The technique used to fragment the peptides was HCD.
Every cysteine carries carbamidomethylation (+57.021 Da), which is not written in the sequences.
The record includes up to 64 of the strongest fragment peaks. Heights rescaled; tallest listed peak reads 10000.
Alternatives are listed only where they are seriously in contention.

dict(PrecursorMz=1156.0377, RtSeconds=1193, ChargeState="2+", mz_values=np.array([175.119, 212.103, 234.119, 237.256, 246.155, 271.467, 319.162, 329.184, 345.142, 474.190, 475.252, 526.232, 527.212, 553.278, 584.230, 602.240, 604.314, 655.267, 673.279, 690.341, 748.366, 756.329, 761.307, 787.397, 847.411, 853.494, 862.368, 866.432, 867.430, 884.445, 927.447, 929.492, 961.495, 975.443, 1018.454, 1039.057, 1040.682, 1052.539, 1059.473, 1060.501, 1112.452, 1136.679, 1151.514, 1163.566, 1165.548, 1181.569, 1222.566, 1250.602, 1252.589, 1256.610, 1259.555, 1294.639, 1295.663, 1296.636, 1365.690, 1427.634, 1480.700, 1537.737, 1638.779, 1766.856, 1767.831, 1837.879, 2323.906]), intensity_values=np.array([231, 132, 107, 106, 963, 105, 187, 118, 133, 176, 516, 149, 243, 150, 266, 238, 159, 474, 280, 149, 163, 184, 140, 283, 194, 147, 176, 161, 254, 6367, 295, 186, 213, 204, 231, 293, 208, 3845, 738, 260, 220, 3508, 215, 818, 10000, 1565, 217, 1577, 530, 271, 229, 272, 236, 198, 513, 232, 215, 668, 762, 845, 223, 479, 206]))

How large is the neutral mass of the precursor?
2310.061 Da, which is the difference m/z − 1.00728 multiplied by 2.

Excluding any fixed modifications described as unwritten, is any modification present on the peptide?
None.

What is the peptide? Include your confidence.
- GTDEAAGATGDAIEPAPPSQGAEAK: confident, 99%

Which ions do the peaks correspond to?
884.45 = y9, 1052.54 = y11, 1181.57 = y12, 1766.86 = y19, 1163.57 = y12-H2O, 1638.78 = y17, 1537.74 = y16, 475.25 = y5, 1365.69 = y14, 1837.88 = y20, 655.27 = b8-H2O, 787.40 = y8, 673.28 = b8, 1294.64 = y13, 584.23 = b7-H2O, 867.43 = y9-NH3, 527.21 = b6-H2O, 602.24 = b7, 1427.63 = b16, 1259.56 = b14, 1480.70 = y15, 756.33 = b9-H2O, 474.19 = b5, 866.43 = y9-H2O, 690.34 = y7, 345.14 = int(ATGD), 329.18 = y3-H2O